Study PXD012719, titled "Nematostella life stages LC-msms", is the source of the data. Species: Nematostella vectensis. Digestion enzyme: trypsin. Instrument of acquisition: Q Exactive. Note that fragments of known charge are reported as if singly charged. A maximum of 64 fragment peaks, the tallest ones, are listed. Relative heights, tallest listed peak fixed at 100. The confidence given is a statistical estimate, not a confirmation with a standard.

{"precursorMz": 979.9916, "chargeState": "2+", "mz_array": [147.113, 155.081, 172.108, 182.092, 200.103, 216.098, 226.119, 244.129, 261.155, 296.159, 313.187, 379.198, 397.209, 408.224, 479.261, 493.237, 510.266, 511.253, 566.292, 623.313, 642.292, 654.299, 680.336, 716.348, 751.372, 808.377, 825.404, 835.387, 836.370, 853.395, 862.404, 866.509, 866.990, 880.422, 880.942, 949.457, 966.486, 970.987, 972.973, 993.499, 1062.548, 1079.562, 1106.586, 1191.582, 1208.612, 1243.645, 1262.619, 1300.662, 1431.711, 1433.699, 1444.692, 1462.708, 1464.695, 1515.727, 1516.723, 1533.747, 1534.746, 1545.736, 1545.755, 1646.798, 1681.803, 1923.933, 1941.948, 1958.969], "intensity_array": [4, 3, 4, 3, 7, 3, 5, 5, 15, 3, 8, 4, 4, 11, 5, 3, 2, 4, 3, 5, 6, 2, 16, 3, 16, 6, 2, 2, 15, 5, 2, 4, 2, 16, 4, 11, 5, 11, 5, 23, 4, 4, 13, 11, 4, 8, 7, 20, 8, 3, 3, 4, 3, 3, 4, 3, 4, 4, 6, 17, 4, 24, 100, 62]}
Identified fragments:
prec+	1958.97
y10+	993.50
y13+	1300.66
y16+	1646.80
y8+	751.37
y9+	880.42
y7+	680.34
b8-NH3+	836.37
y2+	261.16
y11+	1106.59
b9-NH3+	949.46
y3+	408.22
prec-H2O++	970.99
b11-NH3+	1191.58
b3+	313.19
y12+	1243.65
y14+	1431.71
b12-NH3+	1262.62
b2+	200.10
b6-NH3+	642.29
y15+	1545.76
b8+	853.40
b9+	966.49
y4+	479.26
y6+	623.31
y2-NH3+	244.13
b11+	1208.61
b10+	1079.56
y1+	147.11
b10-NH3+	1062.55
b17-NH3+	1681.80
b15-H2O+	1462.71
b5-NH3+	511.25
b16-NH3+	1534.75
a2+	172.11
b4-NH3+	397.21
b16-H2O+	1533.75
y5+	566.29
b3-NH3+	296.16
b7+	716.35
b2-H2O+	182.09
int. TN	216.10
a8+	825.40
b8-H2O+	835.39
b5-H2O+	510.27
y9-H2O+	862.40
What it could be: {"QALTNMGHILEAGGSAFNK": "firm"}
Calculated mass: 1957.9680 Da | Error: +0.3 ppm | Share of listed intensity explained: 68% | Cleavages seen: 17 of 18 | From protein: 2-iminobutanoate/2-iminopropanoate deaminase (NEMVEDRAFT_v1g242360, A7S2C7) | Neutral mass: 1957.969 Da | Stretches of unproven order: Q1-A2